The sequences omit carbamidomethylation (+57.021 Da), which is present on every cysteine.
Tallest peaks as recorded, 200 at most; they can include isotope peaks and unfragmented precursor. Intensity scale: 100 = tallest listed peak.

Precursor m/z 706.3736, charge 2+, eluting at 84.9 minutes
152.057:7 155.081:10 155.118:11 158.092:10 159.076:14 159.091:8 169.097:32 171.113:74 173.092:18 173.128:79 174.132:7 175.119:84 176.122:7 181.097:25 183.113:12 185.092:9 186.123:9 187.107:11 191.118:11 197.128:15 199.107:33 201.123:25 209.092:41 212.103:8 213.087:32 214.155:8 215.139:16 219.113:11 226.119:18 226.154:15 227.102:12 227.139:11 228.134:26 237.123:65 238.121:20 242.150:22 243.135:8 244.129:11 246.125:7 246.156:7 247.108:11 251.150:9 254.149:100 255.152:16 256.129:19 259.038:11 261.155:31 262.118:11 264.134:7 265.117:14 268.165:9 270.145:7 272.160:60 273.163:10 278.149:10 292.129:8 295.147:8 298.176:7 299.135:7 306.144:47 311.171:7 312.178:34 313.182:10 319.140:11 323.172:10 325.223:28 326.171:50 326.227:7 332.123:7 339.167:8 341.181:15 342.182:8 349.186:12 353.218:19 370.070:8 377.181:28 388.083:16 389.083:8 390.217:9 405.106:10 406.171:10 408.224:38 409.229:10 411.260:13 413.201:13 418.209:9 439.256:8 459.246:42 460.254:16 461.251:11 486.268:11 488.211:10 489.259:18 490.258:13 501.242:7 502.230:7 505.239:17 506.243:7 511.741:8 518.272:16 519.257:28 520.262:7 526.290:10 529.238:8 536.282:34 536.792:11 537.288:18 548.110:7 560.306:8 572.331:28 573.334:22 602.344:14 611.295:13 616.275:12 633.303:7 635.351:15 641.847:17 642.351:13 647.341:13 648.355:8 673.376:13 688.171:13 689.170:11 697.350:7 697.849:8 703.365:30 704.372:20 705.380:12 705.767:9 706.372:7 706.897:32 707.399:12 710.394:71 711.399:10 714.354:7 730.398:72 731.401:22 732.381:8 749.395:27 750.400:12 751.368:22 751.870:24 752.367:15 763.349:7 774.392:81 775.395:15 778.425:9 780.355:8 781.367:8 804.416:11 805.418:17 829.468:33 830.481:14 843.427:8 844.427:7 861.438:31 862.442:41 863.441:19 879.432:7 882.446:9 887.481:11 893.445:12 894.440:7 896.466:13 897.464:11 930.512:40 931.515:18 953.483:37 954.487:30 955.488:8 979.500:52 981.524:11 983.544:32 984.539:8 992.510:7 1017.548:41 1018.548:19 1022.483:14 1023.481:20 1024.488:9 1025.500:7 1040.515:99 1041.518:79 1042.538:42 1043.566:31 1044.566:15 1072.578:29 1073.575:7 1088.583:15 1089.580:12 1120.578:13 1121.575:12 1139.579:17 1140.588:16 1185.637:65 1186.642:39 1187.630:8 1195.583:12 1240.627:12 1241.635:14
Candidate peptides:
  EPPASTVGALGWAR (confidence 0.90)
Modifications: none; Molecular formula: C63H98N18O19; Monoisotopic mass: 1410.7256 Da; Precursor mass error: +5.0 ppm; Matched intensity: 22%; Backbone bonds with an ion: 12 of 13; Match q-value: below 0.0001; Source protein: Glutamate/glutamine/aspartate/asparagine ABC transporter, permease protein (SPO0521, Q5LW22); Residues: 16-29; Taxon: Ruegeria pomeroyi; Measured neutral mass: 1410.733 Da; Residues whose order the peaks leave open: G11-W12
Assignments: 175.119 y1, 730.398 y7, 1185.637 y12, 306.144 b3-H2O, 1017.548 y10, 209.092 b2-H2O, 930.512 y9, 1186.642 y12 iso1, 536.282 y11-NH3 2+, 829.468 y8, 199.107 a2, 377.181 b4-H2O, 228.134 internal-VGA, 731.401 y7 iso1, 242.150 internal-GAL, 256.129 internal-PAS, 1018.548 y10 iso1, 931.515 y9 iso1, 489.259 y4, 641.847 y13 2+, 1088.583 y11, 602.344 y5, 642.351 y13 2+ iso1, 673.376 y6, 227.102 b2, 1089.580 y11 iso1, 158.092 y1-NH3, 697.849 prec-NH3 2+, 159.091 imm(W), 176.122 y1 iso1, 246.156 y2, 706.372 prec 2+
Another precursor seems to contribute: VATVSGFNVQFNK, charge 2, m/z 705.87; its peaks: 171.113 b2, 261.155 y2, 272.160 b3, 408.224 y3, 635.351 y5, 749.395 y6, 896.466 y7, 953.483 y8, 1040.515 y9, 1139.579 y10, 1240.627 y11

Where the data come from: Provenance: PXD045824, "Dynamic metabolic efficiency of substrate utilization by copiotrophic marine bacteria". The study covers Alteromonas macleodii and Ruegeria pomeroyi DSS-3. Sample conditions: strain: DSS-3; material: cells; medium: glucose + acetate. Digested with trypsin. Instrument: Orbitrap Fusion.